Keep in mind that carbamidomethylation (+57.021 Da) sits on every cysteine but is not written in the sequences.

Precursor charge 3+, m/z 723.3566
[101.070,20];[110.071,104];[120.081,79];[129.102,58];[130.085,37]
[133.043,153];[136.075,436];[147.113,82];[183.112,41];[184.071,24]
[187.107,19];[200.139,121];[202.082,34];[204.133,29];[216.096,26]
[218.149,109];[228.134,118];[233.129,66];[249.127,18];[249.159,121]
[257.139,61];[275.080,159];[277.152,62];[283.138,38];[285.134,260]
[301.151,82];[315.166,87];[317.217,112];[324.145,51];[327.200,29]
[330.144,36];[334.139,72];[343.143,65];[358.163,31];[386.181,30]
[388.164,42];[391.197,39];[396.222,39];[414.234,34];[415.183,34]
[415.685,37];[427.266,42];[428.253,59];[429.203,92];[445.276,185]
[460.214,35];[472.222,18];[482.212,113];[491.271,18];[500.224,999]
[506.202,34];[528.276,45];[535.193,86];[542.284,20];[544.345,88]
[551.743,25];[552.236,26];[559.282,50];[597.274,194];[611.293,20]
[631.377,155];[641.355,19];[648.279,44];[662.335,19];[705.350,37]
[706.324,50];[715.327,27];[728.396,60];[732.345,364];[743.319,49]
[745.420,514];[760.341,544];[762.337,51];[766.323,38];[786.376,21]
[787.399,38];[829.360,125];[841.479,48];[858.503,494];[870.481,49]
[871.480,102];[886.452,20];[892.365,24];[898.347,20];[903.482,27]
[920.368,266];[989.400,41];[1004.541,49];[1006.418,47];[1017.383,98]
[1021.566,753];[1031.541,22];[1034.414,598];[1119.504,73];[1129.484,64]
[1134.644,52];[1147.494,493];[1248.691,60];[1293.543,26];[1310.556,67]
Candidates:
#1 HFTNPYCNIYLNSVQVAK: 99%
PTMs: only the fixed ones
Calculated monoisotopic mass: 2167.0521 Da
Error: -1.9 ppm
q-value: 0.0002
Observed mass: 2167.048 Da
Order not fixed by the main ion series: H1-F2
Interpreted peaks:
- 101.070: immonium Q
- 110.071: immonium H
- 120.081: immonium F
- 129.102: y1-H2O
- 130.085: y1-NH3
- 133.043: immonium C(cam)
- 136.075: immonium Y
- 147.113: y1
- 184.071: int NS-H2O
- 187.107: int SV
- 200.139: y2-H2O
- 202.082: int NS
- 216.096: int TN
- 218.149: y2
- 228.134: int NI
- 249.159: int IY-CO
- 257.139: a2
- 275.080: int CN
- 277.152: int IY
- 283.138: int NSV-H2O
- 285.134: b2
- 301.151: int NSV
- 315.166: int LNS
- 317.217: y3
- 327.200: int VQV
- 386.181: b3
- 388.164: int CNI
- 391.197: int NIY
- 414.234: int LNSV
- 427.266: y4-H2O
- 428.253: y4-NH3
- 445.276: y4
- 482.212: b4-H2O
- 500.224: b4
- 535.193: int NPYC
- 544.345: y5
- 597.274: b5
- 631.377: y6
- 648.279: int PYCNI
- 728.396: y7-NH3
- 732.345: a6
- 743.319: b6-NH3
- 745.420: y7
- 760.341: b6
- 841.479: y8-NH3
- 858.503: y8
- 920.368: b7
- 1004.541: y9-NH3
- 1006.418: a8
- 1017.383: b8-NH3
- 1021.566: y9
- 1034.414: b8
- 1119.504: a9
- 1129.484: b9-H2O
- 1134.644: y10
- 1147.494: b9
- 1248.691: y11
- 1293.543: b10-NH3
- 1310.556: b10

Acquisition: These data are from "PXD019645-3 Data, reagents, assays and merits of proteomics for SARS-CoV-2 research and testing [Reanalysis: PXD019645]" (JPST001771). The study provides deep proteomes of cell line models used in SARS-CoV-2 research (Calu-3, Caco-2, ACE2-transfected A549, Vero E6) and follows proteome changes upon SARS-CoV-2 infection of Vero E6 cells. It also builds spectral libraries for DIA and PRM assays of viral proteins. The sample: material: cells. Digest: trypsin. Acquired on Orbitrap Fusion Lumos.